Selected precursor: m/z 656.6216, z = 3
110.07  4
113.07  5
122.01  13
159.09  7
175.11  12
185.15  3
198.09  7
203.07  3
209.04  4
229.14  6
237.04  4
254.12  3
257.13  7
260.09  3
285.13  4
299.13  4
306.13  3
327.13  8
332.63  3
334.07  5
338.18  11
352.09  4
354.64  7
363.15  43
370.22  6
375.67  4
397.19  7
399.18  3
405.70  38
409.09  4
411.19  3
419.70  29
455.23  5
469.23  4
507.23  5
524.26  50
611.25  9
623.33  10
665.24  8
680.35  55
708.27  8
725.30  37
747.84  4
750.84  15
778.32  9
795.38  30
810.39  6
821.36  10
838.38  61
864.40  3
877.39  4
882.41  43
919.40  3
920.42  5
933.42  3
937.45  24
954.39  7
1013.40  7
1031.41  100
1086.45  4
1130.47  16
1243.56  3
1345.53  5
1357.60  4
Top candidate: [+26.0157]-NGEFHNLVC[+45.9877]SDGVWYR [0.80] / none of these [0.20]
Observed mass: 1966.843 Da
Interpreted peaks:
| m/z | ion |
|---|---|
| 110.07 | imm(H) |
| 113.07 | a1+ |
| 159.09 | imm(W) |
| 198.09 | b2+ |
| 203.07 | internal SD |
| 209.04 | internal C[+45.9877]S-CO |
| 237.04 | internal C[+45.9877]S |
| 254.12 | y3-NH3++ |
| 260.09 | internal SDG |
| 285.13 | internal FH |
| 299.13 | a3+ |
| 306.13 | b5++ |
| 327.13 | b3+ |
| 338.18 | y2+ |
| 354.64 | b6-NH3++ |
| 363.15 | b6++ |
| 399.18 | internal FHN |
| 409.09 | internal C[+45.9877]SDG |
| 411.19 | b7-NH3++ |
| 419.70 | b7++ |
| 469.23 | b8++ |
| 507.23 | y3-NH3+ |
| 524.26 | y3+ |
| 611.25 | b5+ |
| 623.33 | y4+ |
| 680.35 | y5+ |
| 708.27 | b6-NH3+ |
| 725.30 | b6+ |
| 747.84 | y12++ |
| 795.38 | y6+ |
| 810.39 | a7+ |
| 821.36 | y13++ |
| 838.38 | b7+ |
| 864.40 | y7-H2O+ |
| 882.41 | y7+ |
| 920.42 | b8-NH3+ |
| 937.45 | b8+ |
| 1013.40 | y8-H2O+ |
| 1031.41 | y8+ |
| 1086.45 | b9+ |
| 1130.47 | y9+ |
| 1243.56 | y10+ |
| 1345.53 | b12+ |
| 1357.60 | y11+ |

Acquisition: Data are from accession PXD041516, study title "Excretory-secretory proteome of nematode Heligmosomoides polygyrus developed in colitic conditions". Taxonomy: Heligmosomoides polygyrus bakeri. Sample conditions: material: excretory-secretory products; time: L4 stage (6 days post infection). The proteins were cleaved with trypsin. Data acquired on LTQ Orbitrap Elite.